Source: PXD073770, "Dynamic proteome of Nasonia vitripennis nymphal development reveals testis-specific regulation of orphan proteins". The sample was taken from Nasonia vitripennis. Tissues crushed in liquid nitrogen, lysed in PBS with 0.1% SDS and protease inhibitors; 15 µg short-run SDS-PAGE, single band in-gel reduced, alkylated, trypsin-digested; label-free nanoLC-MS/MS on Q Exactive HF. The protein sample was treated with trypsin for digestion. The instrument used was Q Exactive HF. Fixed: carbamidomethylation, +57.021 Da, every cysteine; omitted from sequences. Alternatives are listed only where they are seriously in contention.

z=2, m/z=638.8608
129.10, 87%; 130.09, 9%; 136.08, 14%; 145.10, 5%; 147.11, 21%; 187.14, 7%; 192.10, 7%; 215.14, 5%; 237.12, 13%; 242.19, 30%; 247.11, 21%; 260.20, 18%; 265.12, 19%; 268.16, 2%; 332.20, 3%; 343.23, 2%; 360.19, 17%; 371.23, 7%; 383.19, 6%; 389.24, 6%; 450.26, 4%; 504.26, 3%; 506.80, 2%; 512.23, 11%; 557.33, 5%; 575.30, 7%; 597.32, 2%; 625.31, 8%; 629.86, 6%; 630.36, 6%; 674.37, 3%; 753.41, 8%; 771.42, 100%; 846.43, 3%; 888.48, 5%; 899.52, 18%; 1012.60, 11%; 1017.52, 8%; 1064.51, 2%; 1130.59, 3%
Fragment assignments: y1 +K 147.11, y2 +L 260.20, y3 +E 389.24, y4 +D 504.26, y5 +A 575.30, y6 +V 674.37, y7 +P 771.42, y8 +K 899.52, y8++ 450.26, y9 +L 1012.60, y9++ 506.80, y10++ +T 557.33, b2 +YT 265.12, b8 888.48, b9 +E 1017.52, y1-H2O 129.10, y1-NH3 130.09, y2-H2O 242.19, y3-H2O 371.23, y7-H2O 753.41, b2-H2O 247.11, b3-H2O 360.19, a2 237.12, p-H2O++ 629.86, TL-CO internal 187.14, TL internal 215.14, PVA internal 268.16, TLK internal 343.23, PVAD internal 383.19, PVADE internal 512.23, imm Y 136.08, p-H2O++ M+1 630.36
Shortlist:
- YTLKPVADELK - very high, 99%
Theoretical neutral mass: 1275.7075 Da
Bond coverage: 10 of 10
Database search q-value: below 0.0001
Taxon: Nasonia vitripennis
Precursor neutral mass: 1275.707 Da
Stretches of unproven order: none